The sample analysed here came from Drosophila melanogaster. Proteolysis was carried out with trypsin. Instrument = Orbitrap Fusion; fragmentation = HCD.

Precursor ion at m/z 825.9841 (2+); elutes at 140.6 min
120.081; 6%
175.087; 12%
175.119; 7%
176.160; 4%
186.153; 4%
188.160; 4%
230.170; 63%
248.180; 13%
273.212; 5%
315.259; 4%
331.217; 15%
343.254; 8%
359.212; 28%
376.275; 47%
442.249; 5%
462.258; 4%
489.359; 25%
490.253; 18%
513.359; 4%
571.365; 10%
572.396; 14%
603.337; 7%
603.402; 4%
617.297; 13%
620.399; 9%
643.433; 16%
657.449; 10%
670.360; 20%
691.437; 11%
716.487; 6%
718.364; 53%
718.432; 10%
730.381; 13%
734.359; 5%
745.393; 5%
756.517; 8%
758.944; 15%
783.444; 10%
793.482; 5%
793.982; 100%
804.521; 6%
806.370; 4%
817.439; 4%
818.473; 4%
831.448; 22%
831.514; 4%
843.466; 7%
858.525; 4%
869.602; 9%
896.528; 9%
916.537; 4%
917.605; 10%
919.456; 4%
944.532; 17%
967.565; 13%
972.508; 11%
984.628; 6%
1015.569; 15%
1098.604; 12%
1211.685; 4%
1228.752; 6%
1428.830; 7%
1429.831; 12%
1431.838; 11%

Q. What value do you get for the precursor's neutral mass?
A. (m/z − 1.00728) × 2 = 1649.954 Da.

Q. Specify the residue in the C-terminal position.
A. It is lysine (K).

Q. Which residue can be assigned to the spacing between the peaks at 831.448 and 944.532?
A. The difference is 113.084, which corresponds to leucine or isoleucine (L/I), residue mass 113.084.

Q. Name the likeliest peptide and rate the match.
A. (+229.16)-EMLDLLAM(+15.99)LK(+229.16)
Probability correct: 99%

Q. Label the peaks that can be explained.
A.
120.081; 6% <n/a>
175.087; 12% <n/a>
175.119; 7% <n/a>
176.160; 4% <n/a>
186.153; 4% <n/a>
188.160; 4% <n/a>
230.170; 63% <tag ion>
248.180; 13% <n/a>
273.212; 5% <n/a>
315.259; 4% <n/a>
331.217; 15% <a1+>
343.254; 8% <n/a>
359.212; 28% <b1+>
376.275; 47% <y1+>
442.249; 5% <n/a>
462.258; 4% <a2+>
489.359; 25% <y2+>
490.253; 18% <b2+>
513.359; 4% <n/a>
571.365; 10% <n/a>
572.396; 14% <y3-CH4SO+>
603.337; 7% <b3+>
603.402; 4% <n/a>
617.297; 13% <n/a>
620.399; 9% <n/a>
643.433; 16% <y4-CH4SO+>
657.449; 10% <n/a>
670.360; 20% <n/a>
691.437; 11% <n/a>
716.487; 6% <n/a>
718.364; 53% <b4+>
718.432; 10% <n/a>
730.381; 13% <n/a>
734.359; 5% <n/a>
745.393; 5% <n/a>
756.517; 8% <y5-CH4SO+>
758.944; 15% <n/a>
783.444; 10% <n/a>
793.482; 5% <n/a>
793.982; 100% <precursor-CH4SO++>
804.521; 6% <n/a>
806.370; 4% <n/a>
817.439; 4% <n/a>
818.473; 4% <n/a>
831.448; 22% <b5+>
831.514; 4% <n/a>
843.466; 7% <n/a>
858.525; 4% <n/a>
869.602; 9% <y6-CH4SO+>
896.528; 9% <n/a>
916.537; 4% <a6+>
917.605; 10% <n/a>
919.456; 4% <n/a>
944.532; 17% <b6+>
967.565; 13% <n/a>
972.508; 11% <n/a>
984.628; 6% <y7-CH4SO+>
1015.569; 15% <b7+>
1098.604; 12% <b8-CH4SO+>
1211.685; 4% <b9-CH4SO+>
1228.752; 6% <y9-CH4SO+>
1428.830; 7% <n/a>
1429.831; 12% <n/a>
1431.838; 11% <n/a>

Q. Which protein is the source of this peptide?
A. Probable phosphorylase b kinase regulatory subunit beta (CG8475, Q9VLS1), residues 620 to 629 (other genes whose proteins hold it: 1).

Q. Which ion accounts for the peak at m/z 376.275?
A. m/z 376.275 corresponds to y1+, i.e. the last residue (K), charge 1+.

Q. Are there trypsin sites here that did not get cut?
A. Zero.